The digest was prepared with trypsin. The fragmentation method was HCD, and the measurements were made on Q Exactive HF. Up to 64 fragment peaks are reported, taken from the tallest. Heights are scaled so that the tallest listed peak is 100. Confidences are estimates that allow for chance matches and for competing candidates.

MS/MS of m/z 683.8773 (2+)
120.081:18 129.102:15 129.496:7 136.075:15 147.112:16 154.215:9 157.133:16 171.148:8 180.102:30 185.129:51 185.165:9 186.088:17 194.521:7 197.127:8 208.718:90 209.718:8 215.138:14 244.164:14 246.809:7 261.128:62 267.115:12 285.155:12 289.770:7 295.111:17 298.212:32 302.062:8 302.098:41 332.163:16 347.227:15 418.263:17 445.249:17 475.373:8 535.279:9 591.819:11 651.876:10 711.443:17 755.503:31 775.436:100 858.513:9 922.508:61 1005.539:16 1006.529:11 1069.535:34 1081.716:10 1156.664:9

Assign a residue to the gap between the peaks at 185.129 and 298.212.
Subtraction gives 113.083, which matches the residue mass of leucine or isoleucine (L/I) (113.084).

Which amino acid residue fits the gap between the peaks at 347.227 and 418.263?
Between the peaks lies a gap of 71.036, matching alanine (A), for which the residue mass is 71.037.

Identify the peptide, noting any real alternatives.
{"LAIM[Oxidation]FPM[Oxidation]IATVK": "99%"}

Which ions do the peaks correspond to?
  775.44 y7
  261.13 int IM[Oxidation]
  922.51 y8
  185.13 b2
  1069.54 y9
  298.21 b3
  120.08 F immonium
  445.25 b4
  418.26 y4
  295.11 int M[Oxidation]F
  711.44 y7-CH4SO
  157.13 a2
  147.11 y1
  332.16 int AIM[Oxidation]
  1005.54 y9-CH4SO
  347.23 y3
  129.10 y1-H2O
  267.12 int M[Oxidation]F-CO
  591.82 y10^2
  651.88 p-CH4SO^2
  858.51 y8-CH4SO
  535.28 y9^2